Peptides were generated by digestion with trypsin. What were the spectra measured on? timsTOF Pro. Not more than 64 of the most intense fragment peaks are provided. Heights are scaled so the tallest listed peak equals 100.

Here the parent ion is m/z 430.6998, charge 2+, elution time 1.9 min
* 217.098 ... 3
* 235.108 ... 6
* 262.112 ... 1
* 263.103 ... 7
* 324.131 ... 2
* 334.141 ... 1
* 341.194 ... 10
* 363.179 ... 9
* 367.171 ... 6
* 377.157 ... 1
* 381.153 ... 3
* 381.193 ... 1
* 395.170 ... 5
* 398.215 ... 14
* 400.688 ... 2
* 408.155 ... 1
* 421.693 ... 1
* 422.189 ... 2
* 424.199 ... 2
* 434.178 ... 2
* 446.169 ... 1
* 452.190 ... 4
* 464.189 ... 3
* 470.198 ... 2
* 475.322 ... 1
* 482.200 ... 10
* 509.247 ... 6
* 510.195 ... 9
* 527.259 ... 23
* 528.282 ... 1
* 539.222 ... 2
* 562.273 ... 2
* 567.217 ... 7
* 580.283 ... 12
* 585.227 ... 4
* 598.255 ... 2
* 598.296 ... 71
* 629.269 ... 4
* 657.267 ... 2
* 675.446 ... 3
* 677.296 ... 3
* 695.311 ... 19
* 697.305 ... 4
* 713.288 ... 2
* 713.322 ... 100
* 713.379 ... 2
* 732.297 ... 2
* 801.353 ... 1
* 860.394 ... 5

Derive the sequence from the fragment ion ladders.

A precursor at m/z 430.6998 with charge 2+ means a neutral mass of 859.385 Da.

Reading from the C-terminal end, the y series starts at water plus a proton (19.018):
y(n) 341.194: +322.176 = a gap (residues unknown)
y(n) 398.215: +57.021 = G
y(n) 527.259: +129.044 = E
y(n) 598.296: +71.037 = A
y(n) 713.322: +115.026 = D
Step from the final y ion to the whole peptide (MH+): 147.07 = F

b series, read from the N-terminus, starting from a proton (1.007):
b2 263.103: +262.096 = a gap that fits D + F, or M + M (order open)
b3 334.141: +71.038 = A
b(n) 657.267: +323.126 = a gap that fits H + W (order open)
MH+ - H2O - last b ion: 185.11 = a gap that fits G + K (order open)

Joining the ladders at b 657.267 and y 341.194: 137.06 = H

That gives FDAEGH[185.11]; these steps do not settle the rest.

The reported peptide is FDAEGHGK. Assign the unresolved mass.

185.11 Da is GK, whose residues add up to 185.116.
Peptide mass: 859.382 Da (calculated).

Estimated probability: 0.99
Fragment annotation:
a2: 235.108
b2: 263.103
internal EGH: 324.131
b3: 334.141
y3: 341.194
internal EGHG: 381.153
y4-NH3: 381.193
internal AEGH: 395.170
y4: 398.215
parent-H2O²⁺: 421.693
parent-NH3²⁺: 422.189
y5-H2O: 509.247
y5: 527.259
y6-H2O: 580.283
y6: 598.296
a6: 629.269
b6: 657.267
y7-H2O: 695.311
y7: 713.322
parent: 860.394